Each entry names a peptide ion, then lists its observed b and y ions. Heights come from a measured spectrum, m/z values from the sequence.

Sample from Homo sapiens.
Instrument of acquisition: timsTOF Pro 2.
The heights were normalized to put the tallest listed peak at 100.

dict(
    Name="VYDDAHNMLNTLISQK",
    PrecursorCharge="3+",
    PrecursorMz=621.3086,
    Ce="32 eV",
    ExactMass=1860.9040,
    moz=[275.171, 362.203, 408.170, 475.287, 588.372, 689.419, 701.289, 742.880, 750.861, 794.377, 800.393, 803.462, 881.925, 916.546, 946.372, 1047.587, 1059.456, 1161.630],
    rel_int=[80, 96, 79, 60, 65, 30, 10, 91, 95, 88, 100, 76, 80, 29, 58, 44, 10, 62],
    ann=["y2", "y3", "b7++", "y4", "y5", "y6", "b6", "y13++", "b13++", "b14++", "y14++", "y7", "y15++", "y8", "b8", "y9", "b9", "y10"]
)

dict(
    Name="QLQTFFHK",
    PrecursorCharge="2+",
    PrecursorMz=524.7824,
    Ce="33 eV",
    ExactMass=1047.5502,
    moz=[242.150, 284.172, 370.208, 431.240, 578.309, 679.356, 807.415, 920.499],
    rel_int=[16, 100, 33, 28, 25, 22, 18, 23],
    ann=["b2", "y2", "b3", "y3", "y4", "y5", "y6", "y7"]
)

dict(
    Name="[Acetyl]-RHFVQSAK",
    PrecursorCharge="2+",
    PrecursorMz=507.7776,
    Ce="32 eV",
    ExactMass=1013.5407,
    moz=[218.150, 336.178, 483.246, 532.309, 679.377, 816.436, 868.442],
    rel_int=[100, 39, 33, 56, 66, 22, 16],
    ann=["y2", "b2", "b3", "y5", "y6", "y7", "b7"]
)

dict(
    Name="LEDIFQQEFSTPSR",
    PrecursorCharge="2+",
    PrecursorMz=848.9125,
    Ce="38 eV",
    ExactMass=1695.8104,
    moz=[243.134, 358.161, 359.204, 460.251, 471.245, 547.283, 618.313, 694.352, 746.372, 823.394, 874.430, 951.453, 1003.473, 1079.512, 1150.542, 1226.580, 1338.621, 1339.664, 1454.691],
    rel_int=[70, 100, 82, 26, 59, 81, 43, 77, 42, 23, 10, 69, 38, 33, 35, 55, 18, 19, 19],
    ann=["b2", "b3", "y3", "y4", "b4", "y5", "b5", "y6", "b6", "y7", "b7", "y8", "b8", "y9", "b9", "y10", "b11", "y11", "y12"]
)

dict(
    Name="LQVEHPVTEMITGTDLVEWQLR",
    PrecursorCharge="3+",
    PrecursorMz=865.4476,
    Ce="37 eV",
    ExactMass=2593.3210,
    moz=[242.150, 288.203, 402.224, 416.262, 472.272, 517.269, 582.790, 602.341, 607.320, 608.820, 639.332, 659.344, 689.855, 715.886, 718.366, 731.383, 803.441, 826.403, 830.452, 882.945, 932.480, 943.536, 997.001, 1033.531, 1058.563, 1090.041, 1159.611, 1164.572, 1210.612, 1216.632, 1277.656, 1317.680, 1378.703, 1651.800],
    rel_int=[71, 54, 62, 94, 58, 57, 57, 54, 41, 53, 54, 54, 72, 50, 55, 51, 61, 75, 100, 47, 69, 23, 52, 95, 19, 38, 59, 42, 60, 53, 38, 18, 29, 40],
    ann=["b2", "y2", "b7++", "y3", "y7++", "b9++", "b10++", "y4", "b5", "y10++", "b11++", "y11++", "b12++", "y12++", "b13++", "y5", "b7", "b15++", "y6", "b16++", "b17++", "y7", "b18++", "b9", "y8", "b19++", "y9", "b10", "b21++", "y10", "b11", "y11", "b12", "b15"]
)

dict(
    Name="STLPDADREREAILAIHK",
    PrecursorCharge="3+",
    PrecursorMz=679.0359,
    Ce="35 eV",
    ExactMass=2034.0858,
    moz=[284.172, 525.825, 668.396, 671.323, 700.315, 725.910, 761.428, 765.498, 784.407, 819.926, 867.468, 876.468, 944.997],
    rel_int=[43, 38, 46, 60, 10, 41, 24, 30, 5, 47, 22, 100, 34],
    ann=["y2", "y9++", "y11++", "b12++", "b7", "y12++", "y13++", "y7", "b14++", "b15++", "y15++", "b16++", "b17++"]
)

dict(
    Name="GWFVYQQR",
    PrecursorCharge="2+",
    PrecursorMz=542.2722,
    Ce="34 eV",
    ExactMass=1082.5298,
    moz=[244.108, 303.178, 391.176, 594.299, 693.368, 840.436, 909.425],
    rel_int=[57, 25, 17, 100, 62, 29, 21],
    ann=["b2", "y2", "b3", "y4", "y5", "y6", "b7"]
)

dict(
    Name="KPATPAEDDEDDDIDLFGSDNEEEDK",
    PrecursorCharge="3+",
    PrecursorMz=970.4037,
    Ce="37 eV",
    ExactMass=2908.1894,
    moz=[262.140, 297.192, 398.240, 520.225, 585.233, 585.251, 641.775, 642.765, 699.289, 700.278, 755.831, 756.820, 763.310, 814.334, 870.858, 870.876, 878.337, 944.410, 965.369, 972.921, 1022.391, 1054.469, 1169.459, 1169.496, 1397.570, 1399.550, 1512.634, 1627.661],
    rel_int=[40, 67, 21, 35, 73, 50, 100, 59, 71, 54, 62, 22, 39, 90, 59, 52, 46, 84, 39, 48, 38, 84, 92, 32, 31, 28, 52, 50],
    ann=["y2", "b3", "b4", "y4", "y10++", "b11++", "y11++", "b12++", "y12++", "b13++", "y13++", "b14++", "y6", "b15++", "y15++", "b16++", "y7", "b17++", "y8", "b18++", "y9", "b10", "y10", "b11", "y12", "b13", "b14", "b15"]
)

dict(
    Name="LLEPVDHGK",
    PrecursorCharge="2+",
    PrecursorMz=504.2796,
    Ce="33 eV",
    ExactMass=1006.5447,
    moz=[341.193, 356.218, 456.220, 555.289, 652.341, 781.384, 894.468],
    rel_int=[29, 74, 89, 57, 100, 73, 82],
    ann=["y3", "b3", "y4", "y5", "y6", "y7", "y8"]
)

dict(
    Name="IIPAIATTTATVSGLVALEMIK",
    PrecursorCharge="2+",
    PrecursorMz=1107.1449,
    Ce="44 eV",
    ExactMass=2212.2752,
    moz=[391.237, 508.349, 579.386, 633.364, 680.434, 704.401, 781.482, 803.470, 882.529, 916.554, 953.567, 973.575, 1054.614, 1060.607, 1153.683, 1240.715, 1260.723, 1432.808],
    rel_int=[62, 100, 60, 69, 46, 62, 59, 8, 47, 46, 8, 61, 53, 76, 42, 23, 71, 9],
    ann=["y3", "b5", "b6", "y5", "b7", "y6", "b8", "y7", "b9", "y8", "b10", "y9", "b11", "y10", "b12", "b13", "y12", "y14"]
)

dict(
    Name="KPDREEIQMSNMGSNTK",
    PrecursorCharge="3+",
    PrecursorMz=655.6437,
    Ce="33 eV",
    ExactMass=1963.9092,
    moz=[378.188, 449.235, 498.759, 506.257, 607.795, 637.297, 664.817, 751.340, 755.368, 758.848, 838.372, 868.452, 918.914, 996.511, 1127.551],
    rel_int=[78, 52, 93, 63, 81, 79, 56, 31, 38, 65, 54, 23, 100, 41, 31],
    ann=["b6++", "y4", "b8++", "y5", "b10++", "y6", "b11++", "y7", "b6", "b13++", "y8", "b7", "y16++", "b8", "b9"]
)

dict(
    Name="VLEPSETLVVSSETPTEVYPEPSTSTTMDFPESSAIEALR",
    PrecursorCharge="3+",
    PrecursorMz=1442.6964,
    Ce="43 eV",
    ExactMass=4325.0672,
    moz=[601.367, 733.353, 846.468, 869.461, 968.530, 1020.483, 1067.598, 1072.563, 1133.531, 1215.062, 1241.662, 1264.597, 1428.168, 1471.753, 1630.245, 1679.780],
    rel_int=[30, 76, 12, 57, 54, 100, 55, 82, 99, 59, 59, 77, 68, 72, 45, 73],
    ann=["y5", "y13++", "y8", "b8", "b9", "y19++", "b10", "y10", "y21++", "y22++", "b12", "y23++", "y26++", "b14", "y30++", "y31++"]
)